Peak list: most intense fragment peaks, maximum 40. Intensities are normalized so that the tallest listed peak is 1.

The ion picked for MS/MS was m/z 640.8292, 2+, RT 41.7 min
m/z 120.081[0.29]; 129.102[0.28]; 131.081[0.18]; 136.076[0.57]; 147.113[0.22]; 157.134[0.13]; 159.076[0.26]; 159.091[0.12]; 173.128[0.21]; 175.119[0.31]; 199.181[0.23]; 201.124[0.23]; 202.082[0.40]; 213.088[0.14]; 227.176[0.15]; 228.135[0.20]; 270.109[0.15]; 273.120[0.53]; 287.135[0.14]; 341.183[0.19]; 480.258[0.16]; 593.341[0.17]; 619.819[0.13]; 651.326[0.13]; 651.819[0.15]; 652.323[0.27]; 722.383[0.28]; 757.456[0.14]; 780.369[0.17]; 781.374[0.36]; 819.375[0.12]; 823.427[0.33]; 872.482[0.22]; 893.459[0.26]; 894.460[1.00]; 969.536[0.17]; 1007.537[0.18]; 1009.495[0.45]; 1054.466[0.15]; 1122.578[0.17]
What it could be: {"SALDATELAYAR": "secure, 99%"}
Modified residues: none
Cleavages seen: 8 of 11
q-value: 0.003
Residues whose order the peaks leave open: S1-A2, A9-A11
Identified fragments:
m/z 120.081[0.29] (unknown); 129.102[0.28] (unknown); 131.081[0.18] (a2); 136.076[0.57] (imm Y); 147.113[0.22] (unknown); 157.134[0.13] (unknown); 159.076[0.26] (b2); 159.091[0.12] (unknown); 173.128[0.21] (unknown); 175.119[0.31] (y1); 199.181[0.23] (unknown); 201.124[0.23] (unknown); 202.082[0.40] (unknown); 213.088[0.14] (unknown); 227.176[0.15] (unknown); 228.135[0.20] (unknown); 270.109[0.15] (unknown); 273.120[0.53] (unknown); 287.135[0.14] (unknown); 341.183[0.19] (unknown); 480.258[0.16] (y4); 593.341[0.17] (y5); 619.819[0.13] (unknown); 651.326[0.13] (unknown); 651.819[0.15] (unknown); 652.323[0.27] (unknown); 722.383[0.28] (y6); 757.456[0.14] (unknown); 780.369[0.17] (unknown); 781.374[0.36] (unknown); 819.375[0.12] (unknown); 823.427[0.33] (y7); 872.482[0.22] (unknown); 893.459[0.26] (unknown); 894.460[1.00] (y8); 969.536[0.17] (unknown); 1007.537[0.18] (unknown); 1009.495[0.45] (y9); 1054.466[0.15] (unknown); 1122.578[0.17] (y10)

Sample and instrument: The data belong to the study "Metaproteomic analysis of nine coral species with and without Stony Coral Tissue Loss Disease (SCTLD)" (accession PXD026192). Recorded for this sample: organism: Pseudodiploria strigosa; material: coral nubbin (tissue with skeleton). The protein sample was treated with trypsin for digestion. Source instrument: Orbitrap Fusion Lumos.